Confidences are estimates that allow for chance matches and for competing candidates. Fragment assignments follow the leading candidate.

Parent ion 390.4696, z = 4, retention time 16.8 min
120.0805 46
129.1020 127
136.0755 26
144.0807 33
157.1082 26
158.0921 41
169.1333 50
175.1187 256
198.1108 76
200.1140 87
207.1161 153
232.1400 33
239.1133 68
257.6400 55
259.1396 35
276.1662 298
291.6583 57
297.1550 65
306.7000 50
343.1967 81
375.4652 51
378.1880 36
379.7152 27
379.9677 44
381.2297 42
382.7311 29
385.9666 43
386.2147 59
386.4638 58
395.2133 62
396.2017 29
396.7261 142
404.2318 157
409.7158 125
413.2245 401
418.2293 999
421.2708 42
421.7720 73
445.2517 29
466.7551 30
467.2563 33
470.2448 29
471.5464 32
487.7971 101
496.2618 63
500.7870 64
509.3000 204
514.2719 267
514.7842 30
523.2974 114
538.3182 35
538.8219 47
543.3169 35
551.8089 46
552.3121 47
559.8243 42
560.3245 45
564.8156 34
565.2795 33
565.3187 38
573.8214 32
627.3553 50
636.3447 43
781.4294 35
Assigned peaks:
175.12  y1
276.17  y2
413.22  y3
207.12  y3^2
514.27  y4
257.64  y4^2
627.36  y5
781.43  y7
200.11  b1
291.66  b4^2
418.23  b7^2
466.76  b8^2
523.30  b9^2
573.82  b10^2
157.11  y1-H2O
158.09  y1-NH3
259.14  y2-NH3
395.21  y3-H2O
396.20  y3-NH3
198.11  y3-H2O^2
496.26  y4-H2O
565.28  b4-NH3
409.72  b7-NH3^2
514.78  b9-NH3^2
564.82  b10-H2O^2
385.97  precursor-H2O^4
386.21  precursor-NH3^4
239.11  internal TH
636.34  internal PERPVG
386.46  precursor-NH3^4+i
467.26  b8^2+i
565.32  b10-H2O^2+i
Best hit: (+43.01)-RPERPVGPLTHTR
Certainty: 99%
Alternative assignments: none
Modifications: carbamylation on the N-terminus | Error: +0.3 ppm | Intensity explained: 66% | Protein match: SH3 domain-containing kinase-binding protein 1 (SH3KBP1, Q96B97) | Residues: 421-433 | Taxon: Homo sapiens

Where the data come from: Origin (species): Homo sapiens. Sample conditions: clinical group: histologically normal; time: adult; material: natural killer cells; extract: basic reversed-phase peptide fractionation; method: basic reversed-phase fractionation, LTQ Orbitrap Elite; fraction: 25. For digestion, trypsin was used. The fragments were produced by HCD.